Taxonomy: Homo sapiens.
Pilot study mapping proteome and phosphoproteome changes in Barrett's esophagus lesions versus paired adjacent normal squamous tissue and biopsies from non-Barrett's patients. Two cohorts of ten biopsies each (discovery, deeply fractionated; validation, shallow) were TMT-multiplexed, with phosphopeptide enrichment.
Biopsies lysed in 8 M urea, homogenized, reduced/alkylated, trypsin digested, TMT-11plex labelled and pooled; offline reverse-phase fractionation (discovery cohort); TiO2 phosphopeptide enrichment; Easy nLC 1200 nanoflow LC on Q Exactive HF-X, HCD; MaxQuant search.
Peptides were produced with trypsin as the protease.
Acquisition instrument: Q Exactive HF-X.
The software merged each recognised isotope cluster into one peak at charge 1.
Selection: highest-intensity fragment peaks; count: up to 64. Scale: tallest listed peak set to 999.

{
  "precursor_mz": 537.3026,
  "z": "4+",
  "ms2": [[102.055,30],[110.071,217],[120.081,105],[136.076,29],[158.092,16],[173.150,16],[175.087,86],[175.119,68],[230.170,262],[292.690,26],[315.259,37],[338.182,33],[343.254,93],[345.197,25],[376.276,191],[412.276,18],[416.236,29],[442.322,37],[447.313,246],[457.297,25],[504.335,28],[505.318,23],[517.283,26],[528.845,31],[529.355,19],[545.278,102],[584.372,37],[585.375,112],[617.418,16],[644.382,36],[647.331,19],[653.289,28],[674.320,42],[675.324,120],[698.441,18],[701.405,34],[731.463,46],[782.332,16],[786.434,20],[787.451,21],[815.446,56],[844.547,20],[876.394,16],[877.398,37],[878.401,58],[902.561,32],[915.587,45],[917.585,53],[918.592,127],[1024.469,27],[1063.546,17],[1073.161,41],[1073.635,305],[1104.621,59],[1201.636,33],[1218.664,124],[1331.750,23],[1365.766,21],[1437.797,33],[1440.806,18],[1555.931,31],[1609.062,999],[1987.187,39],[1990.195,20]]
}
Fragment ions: y1 at 376.276, y2 at 505.318, y5 at 902.561, y7 at 1104.621, y8 at 1218.664, y9 at 1331.750, b1 at 343.254, b2 at 442.322, b3 at 529.355, b4 at 644.382, b5 at 701.405, b6 at 815.446, y8-NH3 at 1201.636, a1 at 315.259, a6 at 787.451, imm E at 102.055, cleaved tag at 230.170
Candidate: [TMT6plex]-LVSDGNINSDRIQEK[TMT6plex]
ID confidence: very strong
Competing matches: none
PTMs: a TMT 6/10/11-plex tag on the N-terminus and a TMT 6/10/11-plex tag on K15
Elemental formula: C85[13C]8H158N24[15N]2O31
Calculated monoisotopic mass: 2145.1795 Da
Mass error: +0.8 ppm
Share of listed intensity explained: 24%
Bonds covered: 11 of 14
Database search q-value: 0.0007
Source protein: Spectrin beta chain, non-erythrocytic 1 (SPTBN1, Q01082)
Location: 1235-1249
Measured neutral mass: 2145.181 Da
Residues the ladder does not order: S9-D10, R11-Q13